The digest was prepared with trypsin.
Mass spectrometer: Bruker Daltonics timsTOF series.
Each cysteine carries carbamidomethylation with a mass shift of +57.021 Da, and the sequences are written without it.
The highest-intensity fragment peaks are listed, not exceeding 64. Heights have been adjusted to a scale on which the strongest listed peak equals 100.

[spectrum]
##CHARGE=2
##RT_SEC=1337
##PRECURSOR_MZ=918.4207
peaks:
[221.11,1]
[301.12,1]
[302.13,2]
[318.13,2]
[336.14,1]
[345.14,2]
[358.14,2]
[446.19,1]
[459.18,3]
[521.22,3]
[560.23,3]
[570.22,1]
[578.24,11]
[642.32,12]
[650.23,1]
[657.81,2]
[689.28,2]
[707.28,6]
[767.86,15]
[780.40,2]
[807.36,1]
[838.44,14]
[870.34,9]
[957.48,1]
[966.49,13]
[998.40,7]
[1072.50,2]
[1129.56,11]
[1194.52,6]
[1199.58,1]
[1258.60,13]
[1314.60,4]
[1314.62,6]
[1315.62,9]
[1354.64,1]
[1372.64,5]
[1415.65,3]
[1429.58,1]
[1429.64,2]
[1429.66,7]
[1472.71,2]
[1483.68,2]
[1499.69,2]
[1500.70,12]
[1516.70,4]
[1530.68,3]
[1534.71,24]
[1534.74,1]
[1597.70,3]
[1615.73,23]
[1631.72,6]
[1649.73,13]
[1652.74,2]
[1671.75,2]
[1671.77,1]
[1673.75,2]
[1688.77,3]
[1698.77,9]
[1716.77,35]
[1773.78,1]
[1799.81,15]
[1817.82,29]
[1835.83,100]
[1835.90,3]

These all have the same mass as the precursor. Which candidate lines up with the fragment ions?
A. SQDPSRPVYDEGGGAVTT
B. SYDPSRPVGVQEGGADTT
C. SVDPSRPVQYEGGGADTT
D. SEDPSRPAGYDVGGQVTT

Final answer: C, SVDPSRPVQYEGGGADTT. Matches among the b and y ions: 3 for A, 9 for B, 23 for C and 3 for D.

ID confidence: firm, 99%
Assignments: 221.11 = y(2), 302.13 = b(3), 318.13 = y(3)-H2O, 336.14 = y(3), 345.14 = internal GADT, 446.19 = y(5)-H2O, 521.22 = y(6), 560.23 = y(7)-H2O, 578.24 = y(7), 642.32 = b(6), 689.28 = y(8)-H2O, 707.28 = y(8), 767.86 = y(15)++, 838.44 = b(8), 870.34 = y(9), 966.49 = b(9), 998.40 = y(10), 1129.56 = b(10), 1194.52 = y(12), 1258.60 = b(11), 1315.62 = b(12), 1354.64 = b(13)-H2O, 1372.64 = b(13), 1429.66 = b(14), 1472.71 = a(15), 1483.68 = b(15)-NH3, 1500.70 = b(15), 1516.70 = y(15)-H2O, 1534.71 = y(15), 1597.70 = b(16)-H2O, 1615.73 = b(16), 1631.72 = y(16)-H2O, 1649.73 = y(16), 1688.77 = a(17), 1698.77 = b(17)-H2O, 1716.77 = b(17), 1835.83 = parent